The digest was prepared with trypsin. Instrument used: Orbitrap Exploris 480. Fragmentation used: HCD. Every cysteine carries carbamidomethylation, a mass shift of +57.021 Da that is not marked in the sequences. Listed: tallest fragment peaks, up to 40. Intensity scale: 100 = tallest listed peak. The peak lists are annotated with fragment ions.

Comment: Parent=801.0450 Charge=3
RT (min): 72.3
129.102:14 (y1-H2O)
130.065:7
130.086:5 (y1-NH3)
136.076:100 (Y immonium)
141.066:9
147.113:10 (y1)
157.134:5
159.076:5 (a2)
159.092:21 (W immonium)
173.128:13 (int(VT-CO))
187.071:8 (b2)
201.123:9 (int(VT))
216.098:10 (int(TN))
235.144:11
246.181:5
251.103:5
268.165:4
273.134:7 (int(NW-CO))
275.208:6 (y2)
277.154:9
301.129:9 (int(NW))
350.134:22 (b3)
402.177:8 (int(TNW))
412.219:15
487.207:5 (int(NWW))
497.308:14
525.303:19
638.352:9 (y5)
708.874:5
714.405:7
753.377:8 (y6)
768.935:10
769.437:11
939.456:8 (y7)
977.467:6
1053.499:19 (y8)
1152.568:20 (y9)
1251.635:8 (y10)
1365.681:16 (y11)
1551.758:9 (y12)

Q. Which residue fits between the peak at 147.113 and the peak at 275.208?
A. Here the gap is 128.095, a match for lysine (K) with its residue mass of 128.095.

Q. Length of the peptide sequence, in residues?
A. 19 residues.

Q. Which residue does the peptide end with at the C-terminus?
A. Lysine, K.

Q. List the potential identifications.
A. ADYVTNWWNVVNWDYAEKK, 99%

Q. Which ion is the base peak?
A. It is Y immonium at m/z 136.076: the immonium ion of tyrosine.

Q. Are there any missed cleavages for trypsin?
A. 1; cleavage was missed after K18.

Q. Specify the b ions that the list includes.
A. b2 and b3.

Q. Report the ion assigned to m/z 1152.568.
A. m/z: 1152.568 | Ion: y9 | Description: the last 9 residues (VNWDYAEKK), charge 1+